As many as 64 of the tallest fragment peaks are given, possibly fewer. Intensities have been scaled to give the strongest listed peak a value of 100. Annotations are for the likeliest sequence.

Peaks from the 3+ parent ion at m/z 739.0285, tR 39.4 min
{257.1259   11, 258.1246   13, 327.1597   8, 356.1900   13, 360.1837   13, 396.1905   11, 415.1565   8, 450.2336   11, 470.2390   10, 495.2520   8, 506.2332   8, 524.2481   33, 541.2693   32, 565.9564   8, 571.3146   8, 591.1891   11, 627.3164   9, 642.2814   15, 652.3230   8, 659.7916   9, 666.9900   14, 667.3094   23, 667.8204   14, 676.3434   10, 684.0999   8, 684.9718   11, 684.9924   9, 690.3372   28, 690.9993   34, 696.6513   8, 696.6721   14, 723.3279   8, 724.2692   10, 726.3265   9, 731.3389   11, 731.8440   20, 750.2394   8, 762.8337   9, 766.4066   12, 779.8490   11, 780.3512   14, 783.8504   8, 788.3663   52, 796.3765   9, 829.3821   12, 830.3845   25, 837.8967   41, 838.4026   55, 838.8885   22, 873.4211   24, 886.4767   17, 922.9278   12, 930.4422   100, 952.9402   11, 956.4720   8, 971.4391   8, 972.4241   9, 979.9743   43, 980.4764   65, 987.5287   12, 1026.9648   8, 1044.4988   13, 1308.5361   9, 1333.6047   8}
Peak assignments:
m/z 676.3434: y6
m/z 886.4767: y8
m/z 987.5287: y9
m/z 1333.6047: y12
m/z 667.3094: y12^2
m/z 731.3389: y13^2
m/z 788.3663: y14^2
m/z 837.8967: y15^2
m/z 873.4211: y16^2
m/z 930.4422: y17^2
m/z 979.9743: y18^2
m/z 257.1259: b3
m/z 356.1900: b4
m/z 470.2390: b5
m/z 541.2693: b6
m/z 838.8885: b16^2
m/z 779.8490: y14-NH3^2
m/z 829.3821: y15-NH3^2
m/z 524.2481: b6-NH3
m/z 830.3845: b16-NH3^2
m/z 415.1565: int NQN[Deamidated]G
m/z 780.3512: y14-NH3^2 iso1
m/z 838.4026: y15^2 iso1
m/z 980.4764: y18^2 iso1
Best hit: GAQVNAVNQN[Deamidated]GC[Propionamide]TPLHYAASK (confidence 0.95)
Molecular formula: C93H147N29O32S | Monoisotopic mass: 2214.0488 Da | Explained intensity: 59% | Cleavages seen: 11 of 20 | Protein: 26S proteasome non-ATPase regulatory subunit 10 (PSMD10, O75832) | Organism: Homo sapiens | Residues the ladder does not order: G1-Q3, N10-C12, P14-L15, Y17-K21

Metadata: Sample species: Homo sapiens. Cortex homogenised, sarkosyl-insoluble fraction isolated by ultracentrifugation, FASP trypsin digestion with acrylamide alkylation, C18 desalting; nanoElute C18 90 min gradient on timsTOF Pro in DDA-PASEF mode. Sample conditions: material: cerebral cortex; clinical group: Alzheimer disease; extract: sarkosyl-insoluble fraction. The proteins underwent trypsin digestion. MS used: timsTOF Pro.